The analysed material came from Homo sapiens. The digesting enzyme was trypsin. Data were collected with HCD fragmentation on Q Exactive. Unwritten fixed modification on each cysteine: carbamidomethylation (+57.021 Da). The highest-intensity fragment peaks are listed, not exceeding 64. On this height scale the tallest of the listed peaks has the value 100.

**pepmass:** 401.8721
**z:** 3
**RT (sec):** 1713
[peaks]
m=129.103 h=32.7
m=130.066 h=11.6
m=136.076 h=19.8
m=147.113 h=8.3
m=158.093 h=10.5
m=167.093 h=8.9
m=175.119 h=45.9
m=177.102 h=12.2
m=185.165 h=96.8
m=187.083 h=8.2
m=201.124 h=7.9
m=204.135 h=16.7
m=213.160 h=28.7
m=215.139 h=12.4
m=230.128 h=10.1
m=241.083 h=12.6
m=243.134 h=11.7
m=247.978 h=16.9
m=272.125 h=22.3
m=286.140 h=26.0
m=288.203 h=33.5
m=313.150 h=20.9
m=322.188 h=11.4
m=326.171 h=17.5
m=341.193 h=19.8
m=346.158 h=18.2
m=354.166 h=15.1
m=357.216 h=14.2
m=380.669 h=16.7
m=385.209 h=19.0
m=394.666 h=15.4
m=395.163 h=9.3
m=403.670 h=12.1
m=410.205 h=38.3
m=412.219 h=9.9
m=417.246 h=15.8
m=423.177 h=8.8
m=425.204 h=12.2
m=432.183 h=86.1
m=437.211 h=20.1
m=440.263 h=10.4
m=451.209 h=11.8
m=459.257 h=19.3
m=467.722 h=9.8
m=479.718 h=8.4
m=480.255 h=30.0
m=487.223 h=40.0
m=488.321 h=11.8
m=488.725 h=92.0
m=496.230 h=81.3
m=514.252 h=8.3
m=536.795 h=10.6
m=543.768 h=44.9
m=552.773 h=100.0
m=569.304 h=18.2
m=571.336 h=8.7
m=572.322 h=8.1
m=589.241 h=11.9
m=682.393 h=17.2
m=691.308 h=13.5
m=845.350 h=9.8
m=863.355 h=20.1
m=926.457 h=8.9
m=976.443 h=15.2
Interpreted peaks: no ion series assigned
Rank 1: not identified